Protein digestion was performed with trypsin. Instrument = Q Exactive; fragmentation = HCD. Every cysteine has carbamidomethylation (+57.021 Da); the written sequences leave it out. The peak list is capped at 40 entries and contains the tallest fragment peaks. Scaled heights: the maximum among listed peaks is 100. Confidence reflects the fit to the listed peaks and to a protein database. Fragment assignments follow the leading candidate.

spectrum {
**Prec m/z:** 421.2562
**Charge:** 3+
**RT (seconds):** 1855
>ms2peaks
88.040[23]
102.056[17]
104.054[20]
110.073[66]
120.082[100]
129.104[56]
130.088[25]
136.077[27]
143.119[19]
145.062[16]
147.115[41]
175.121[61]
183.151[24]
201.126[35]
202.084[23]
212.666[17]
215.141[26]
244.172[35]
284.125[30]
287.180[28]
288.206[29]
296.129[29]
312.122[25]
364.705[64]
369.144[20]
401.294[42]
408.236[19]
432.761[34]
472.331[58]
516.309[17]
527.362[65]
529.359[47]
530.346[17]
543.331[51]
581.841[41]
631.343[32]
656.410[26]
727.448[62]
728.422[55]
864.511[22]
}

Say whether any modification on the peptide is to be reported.
No modification to report.

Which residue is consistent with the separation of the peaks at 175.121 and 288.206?
They sit 113.085 apart, and that matches leucine or isoleucine (L/I) (residue mass 113.084).

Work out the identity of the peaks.
| m/z | ion |
|---|---|
| 175.12 | y1+ +R |
| 288.21 | y2+ +L |
| 543.33 | y5+ +PTG |
| 656.41 | y6+ +L |
| 727.45 | y7+ +A |
| 864.51 | y8+ +H |
| 432.76 | y8++ |
| 581.84 | y12++ |
| 516.31 | y10-NH3++ |
| 129.10 | a2+ |
| 110.07 | imm(H) |

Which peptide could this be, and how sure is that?
* VGGALHALPTGLR (confidence 0.99)

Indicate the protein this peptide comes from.
Protoporphyrinogen oxidase (PPOX, P50336), residues 101 to 113.

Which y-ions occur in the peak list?
y1, y2, y5, y6, y7, y8 and y12.

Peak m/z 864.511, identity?
The signal at m/z 864.511 is annotated y8+: the last 8 residues (HALPTGLR), charge 1+.